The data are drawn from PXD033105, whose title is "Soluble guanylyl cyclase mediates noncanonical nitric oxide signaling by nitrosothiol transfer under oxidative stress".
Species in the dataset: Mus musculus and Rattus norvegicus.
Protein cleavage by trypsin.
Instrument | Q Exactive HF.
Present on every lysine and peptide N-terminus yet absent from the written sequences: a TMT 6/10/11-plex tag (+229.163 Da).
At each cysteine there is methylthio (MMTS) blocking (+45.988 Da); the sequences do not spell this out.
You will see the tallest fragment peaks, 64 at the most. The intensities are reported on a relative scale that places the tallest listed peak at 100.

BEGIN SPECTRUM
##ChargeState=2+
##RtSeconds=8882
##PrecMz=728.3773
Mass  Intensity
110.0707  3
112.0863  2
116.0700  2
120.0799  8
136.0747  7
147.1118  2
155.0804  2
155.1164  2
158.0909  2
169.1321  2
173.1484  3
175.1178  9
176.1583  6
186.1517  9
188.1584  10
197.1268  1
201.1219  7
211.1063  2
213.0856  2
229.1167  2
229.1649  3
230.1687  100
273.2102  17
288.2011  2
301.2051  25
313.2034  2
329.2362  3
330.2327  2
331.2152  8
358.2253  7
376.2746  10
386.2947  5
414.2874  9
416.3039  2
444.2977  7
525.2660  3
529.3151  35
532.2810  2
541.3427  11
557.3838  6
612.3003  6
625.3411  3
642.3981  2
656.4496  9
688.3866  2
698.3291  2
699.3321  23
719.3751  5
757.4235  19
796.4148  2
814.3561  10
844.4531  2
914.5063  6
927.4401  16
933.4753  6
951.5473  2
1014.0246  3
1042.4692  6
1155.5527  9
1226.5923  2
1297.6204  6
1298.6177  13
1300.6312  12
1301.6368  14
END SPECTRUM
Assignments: 376.2746 -> y1; 525.2660 -> y2; 612.3003 -> y3; 699.3321 -> y4; 814.3561 -> y5; 927.4401 -> y6; 1042.4692 -> y7; 1155.5527 -> y8; 301.2051 -> b1; 414.2874 -> b2; 529.3151 -> b3; 642.3981 -> b4; 757.4235 -> b5; 844.4531 -> b6; 273.2102 -> a1; 386.2947 -> a2; 719.3751 -> parent-H2O 2+; 230.1687 -> intact tag
Leading candidate: ALDLDSSCK
Estimated probability: 99%
Calculated monoisotopic mass: 1454.7515 Da | Cleavages seen: 8 of 8